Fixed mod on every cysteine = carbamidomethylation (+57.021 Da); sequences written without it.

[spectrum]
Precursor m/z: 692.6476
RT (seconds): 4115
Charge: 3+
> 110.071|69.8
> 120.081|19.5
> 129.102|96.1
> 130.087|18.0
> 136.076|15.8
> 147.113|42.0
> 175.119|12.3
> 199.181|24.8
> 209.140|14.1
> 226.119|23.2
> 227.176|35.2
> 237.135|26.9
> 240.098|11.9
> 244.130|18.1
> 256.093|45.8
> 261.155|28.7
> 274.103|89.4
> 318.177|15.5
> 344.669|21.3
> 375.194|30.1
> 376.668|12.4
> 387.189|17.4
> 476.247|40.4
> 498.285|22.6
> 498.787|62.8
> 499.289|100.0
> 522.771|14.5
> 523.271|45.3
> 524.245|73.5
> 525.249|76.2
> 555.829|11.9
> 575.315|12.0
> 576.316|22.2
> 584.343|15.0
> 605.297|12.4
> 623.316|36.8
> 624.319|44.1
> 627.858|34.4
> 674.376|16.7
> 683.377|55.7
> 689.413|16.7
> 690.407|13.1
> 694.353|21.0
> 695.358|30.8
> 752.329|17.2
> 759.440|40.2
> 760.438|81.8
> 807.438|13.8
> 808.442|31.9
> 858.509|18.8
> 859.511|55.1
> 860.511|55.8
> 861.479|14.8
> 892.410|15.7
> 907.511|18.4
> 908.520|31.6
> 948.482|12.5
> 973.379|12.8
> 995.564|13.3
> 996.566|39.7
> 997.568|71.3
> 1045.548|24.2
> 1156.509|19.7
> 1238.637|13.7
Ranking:
* FKDDVM[Oxidation]PATYCEIDLDK, probable, 90%
Mass error: -0.9 ppm | Share of listed intensity explained: 13% | Backbone bonds with an ion: 4 of 16
Matched peaks:
147.113 y1 +K
892.410 y7
605.297 b5
752.329 b6 +M[Oxidation]
376.668 b6^2
129.102 y1-H2O
130.087 y1-NH3
244.130 y2-H2O
120.081 imm. F
136.076 imm. Y

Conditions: The study covers Homo sapiens and Mus musculus. Sample conditions: material: pancreatic islets. The protease used was trypsin. The instrument was Q Exactive, and the fragmentation method was HCD.